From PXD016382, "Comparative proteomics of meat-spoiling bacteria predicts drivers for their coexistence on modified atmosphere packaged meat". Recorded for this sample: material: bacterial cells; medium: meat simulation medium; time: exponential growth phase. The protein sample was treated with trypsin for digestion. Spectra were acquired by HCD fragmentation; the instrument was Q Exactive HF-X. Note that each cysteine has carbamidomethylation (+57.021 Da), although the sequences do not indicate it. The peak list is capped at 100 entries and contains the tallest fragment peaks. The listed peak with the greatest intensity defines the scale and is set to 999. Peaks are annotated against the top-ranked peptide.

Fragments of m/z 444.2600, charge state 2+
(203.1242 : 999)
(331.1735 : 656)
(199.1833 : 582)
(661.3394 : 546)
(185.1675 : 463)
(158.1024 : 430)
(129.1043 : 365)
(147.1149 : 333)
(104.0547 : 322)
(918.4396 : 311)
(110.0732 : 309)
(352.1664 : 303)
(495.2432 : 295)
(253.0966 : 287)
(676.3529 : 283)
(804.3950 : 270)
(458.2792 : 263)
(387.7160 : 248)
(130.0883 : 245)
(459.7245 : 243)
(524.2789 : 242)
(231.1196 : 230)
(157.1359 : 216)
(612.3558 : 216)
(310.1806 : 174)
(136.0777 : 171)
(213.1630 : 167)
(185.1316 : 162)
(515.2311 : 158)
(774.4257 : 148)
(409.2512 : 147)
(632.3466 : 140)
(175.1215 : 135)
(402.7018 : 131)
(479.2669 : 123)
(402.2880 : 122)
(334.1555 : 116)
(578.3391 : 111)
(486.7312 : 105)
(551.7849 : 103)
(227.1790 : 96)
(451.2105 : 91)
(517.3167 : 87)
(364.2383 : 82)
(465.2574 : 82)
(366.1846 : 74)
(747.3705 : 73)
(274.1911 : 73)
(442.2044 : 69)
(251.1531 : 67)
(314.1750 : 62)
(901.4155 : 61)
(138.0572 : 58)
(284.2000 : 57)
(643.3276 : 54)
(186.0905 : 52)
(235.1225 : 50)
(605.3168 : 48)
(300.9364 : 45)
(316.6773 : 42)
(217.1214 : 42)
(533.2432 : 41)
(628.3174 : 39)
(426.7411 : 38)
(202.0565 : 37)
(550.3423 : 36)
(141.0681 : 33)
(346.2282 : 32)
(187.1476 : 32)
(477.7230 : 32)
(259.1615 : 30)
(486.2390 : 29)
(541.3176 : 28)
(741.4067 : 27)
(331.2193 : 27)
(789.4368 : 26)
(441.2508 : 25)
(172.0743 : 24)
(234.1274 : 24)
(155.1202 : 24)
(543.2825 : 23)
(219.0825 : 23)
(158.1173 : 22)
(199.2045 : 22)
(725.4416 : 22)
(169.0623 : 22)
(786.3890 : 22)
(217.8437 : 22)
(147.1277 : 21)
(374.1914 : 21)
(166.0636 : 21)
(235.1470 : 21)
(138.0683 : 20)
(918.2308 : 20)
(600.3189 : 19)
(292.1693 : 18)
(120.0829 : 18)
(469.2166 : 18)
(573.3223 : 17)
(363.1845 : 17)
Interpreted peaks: y1 +K = 147.11; y2 +Y = 310.18; y3 +V = 409.25; y4 +D = 524.28; y5 +H = 661.34; y5++ = 331.17; y6 +L = 774.43; y6++ = 387.72; b2 +LL = 227.18; b3 +H = 364.24; b4 +D = 479.27; b5 +V = 578.34; b6 +Y = 741.41; y1-H2O = 129.10; y1-NH3 = 130.09; y2-H2O = 292.17; y5-H2O = 643.33; b3-H2O = 346.23; a2 = 199.18; a5 = 550.34; internal HDV = 352.17; internal LHD = 366.18; internal HDVY = 515.23; immonium H = 110.07; immonium Y = 136.08
Candidate: LLHDVYK 99%
Chemical formula: C42H66N10O11; Mass error: +16.0 ppm; Organism: Brochothrix thermosphacta; Measured neutral mass: 886.505 Da; Order not shown by the fragments: none
Likely also present: MVIANGDDDKVR, 3+, precursor 444.90. Ions: y1 = 175.12; b2 = 231.12; y2 = 274.19; y3 = 402.29; y4 = 517.32; y5 = 632.35; y6 = 747.37; y7 = 804.40; y8 = 918.44